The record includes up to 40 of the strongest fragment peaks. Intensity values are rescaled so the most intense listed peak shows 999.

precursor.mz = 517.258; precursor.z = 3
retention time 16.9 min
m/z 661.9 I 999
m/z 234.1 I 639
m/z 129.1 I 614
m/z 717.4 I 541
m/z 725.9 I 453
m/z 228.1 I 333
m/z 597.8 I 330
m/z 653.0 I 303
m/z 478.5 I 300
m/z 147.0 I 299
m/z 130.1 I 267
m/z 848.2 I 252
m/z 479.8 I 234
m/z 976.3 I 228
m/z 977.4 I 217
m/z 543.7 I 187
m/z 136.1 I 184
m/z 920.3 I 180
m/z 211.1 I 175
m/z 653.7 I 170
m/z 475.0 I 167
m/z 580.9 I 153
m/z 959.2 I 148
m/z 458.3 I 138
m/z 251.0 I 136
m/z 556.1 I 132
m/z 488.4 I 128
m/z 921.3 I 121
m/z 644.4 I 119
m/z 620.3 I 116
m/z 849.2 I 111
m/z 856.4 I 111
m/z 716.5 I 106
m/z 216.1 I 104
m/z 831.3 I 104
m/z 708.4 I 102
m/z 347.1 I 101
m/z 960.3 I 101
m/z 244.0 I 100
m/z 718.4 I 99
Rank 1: VQQGERDFDQISK
Posterior probability: 99%
Chemical formula: C65H104N20O24
Theoretical neutral mass: 1548.7532 Da
Share of listed intensity explained: 49%
Bonds covered: 7 of 12
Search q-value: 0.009
Neutral mass: 1548.752 Da
Residues whose order the peaks leave open: G4-D9
Assignments: 147.0 -> y1, 234.1 -> y2, 347.1 -> y3, 475.0 -> y4, 597.8 -> y10++, 661.9 -> y11++, 725.9 -> y12++, 228.1 -> b2, 129.1 -> y1-H2O, 216.1 -> y2-H2O, 653.0 -> y11-H2O++, 211.1 -> b2-NH3

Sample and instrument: Sample: Xenopus laevis. Experimental condition: material: egg extract; extract: biotinylated H3.3 N-terminal tail peptide pull-down, streptavidin beads. Cleaved with trypsin. Peptides were fragmented with HCD and the spectra were recorded on Orbitrap Fusion. Fragment tolerance: 0.5 m/z.